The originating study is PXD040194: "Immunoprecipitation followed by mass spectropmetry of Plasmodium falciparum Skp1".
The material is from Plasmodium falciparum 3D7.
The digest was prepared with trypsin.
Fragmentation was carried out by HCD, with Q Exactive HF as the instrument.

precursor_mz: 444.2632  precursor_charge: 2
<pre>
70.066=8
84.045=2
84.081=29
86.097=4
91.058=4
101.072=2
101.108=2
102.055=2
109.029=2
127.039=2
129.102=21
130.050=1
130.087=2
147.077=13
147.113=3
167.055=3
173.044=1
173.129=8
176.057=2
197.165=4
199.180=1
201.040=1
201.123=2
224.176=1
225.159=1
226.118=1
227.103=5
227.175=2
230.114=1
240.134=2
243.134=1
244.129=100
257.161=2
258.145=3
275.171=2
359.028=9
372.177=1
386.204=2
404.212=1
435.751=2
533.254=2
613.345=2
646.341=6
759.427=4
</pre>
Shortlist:
1. KLLEEQK [very likely]
Elemental formula: C39H70N10O13 | Monoisotopic mass: 886.5124 Da | Error: -0.6 ppm | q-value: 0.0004 | Measured neutral mass: 886.512 Da | Stretches of unproven order: none
Fragment assignments: 147.113 = y1 | 275.171 = y2 | 404.212 = y3 | 533.254 = y4 | 646.341 = y5 | 759.427 = y6 | 613.345 = b5 | 129.102 = y1-H2O | 130.087 = y1-NH3 | 257.161 = y2-H2O | 258.145 = y2-NH3 | 386.204 = y3-H2O | 224.176 = b2-H2O | 225.159 = b2-NH3 | 101.108 = a1 | 435.751 = parent-NH3 2+ | 84.045 = immonium E-H2O | 84.081 = immonium K-NH3 | 86.097 = immonium L/I | 101.072 = immonium Q | 102.055 = immonium E